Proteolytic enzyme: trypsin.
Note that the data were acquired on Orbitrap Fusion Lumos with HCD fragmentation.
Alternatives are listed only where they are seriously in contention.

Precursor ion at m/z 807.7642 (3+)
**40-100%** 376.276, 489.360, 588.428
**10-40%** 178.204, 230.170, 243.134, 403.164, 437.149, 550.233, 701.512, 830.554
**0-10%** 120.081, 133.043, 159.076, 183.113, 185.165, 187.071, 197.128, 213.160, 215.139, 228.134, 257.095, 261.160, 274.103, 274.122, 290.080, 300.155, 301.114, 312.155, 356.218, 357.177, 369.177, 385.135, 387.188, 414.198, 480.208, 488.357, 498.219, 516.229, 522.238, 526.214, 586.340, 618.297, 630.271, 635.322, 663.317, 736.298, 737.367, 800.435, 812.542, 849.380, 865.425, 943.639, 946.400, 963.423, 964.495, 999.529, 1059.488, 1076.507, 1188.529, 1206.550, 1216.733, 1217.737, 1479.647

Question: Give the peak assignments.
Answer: imm. F = 120.08, imm. C(cam) = 133.04, int(GE-CO) = 159.08, int(LV-CO) = 185.17, int(GE) = 187.07, int(LV) = 213.16, int(LE-CO) = 215.14, int(NL) = 228.13, whole tag = 230.17, int(LE) = 243.13, int(FL) = 261.16, int(ESG) = 274.10, b2 = 274.12, int(C(cam)E) = 290.08, int(LGE) = 300.16, int(GEN) = 301.11, int(LEL) = 356.22, int(ENL) = 357.18, y1 = 376.28, int(LESG) = 387.19, b3 = 403.16, int(LGEN) = 414.20, int(C(cam)EF) = 437.15, y2 = 489.36, a4 = 522.24, b4 = 550.23, y3 = 588.43, a5 = 635.32, b5 = 663.32, y4 = 701.51, y5-H2O = 812.54, y5 = 830.55, b7 = 849.38, y6 = 943.64, b8-NH3 = 946.40, b8 = 963.42, b9-NH3 = 1059.49, b9 = 1076.51, b10-NH3 = 1188.53, y9 = 1216.73, y9 M+1 = 1217.74

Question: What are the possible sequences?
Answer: IC(cam)EFLGENLESGELELVLK(tmt) (prob. 99%)

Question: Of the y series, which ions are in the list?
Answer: y1, y2, y3, y4, y5, y6 and y9.

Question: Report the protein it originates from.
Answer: Sulfotransferase 2A8 (Sult2a8, Q8BGL3), residues 198 to 216.

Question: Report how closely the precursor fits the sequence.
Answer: m/z (calc) = 807.7643; error = -0.2 ppm.

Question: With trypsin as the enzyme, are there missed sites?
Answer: No missed sites.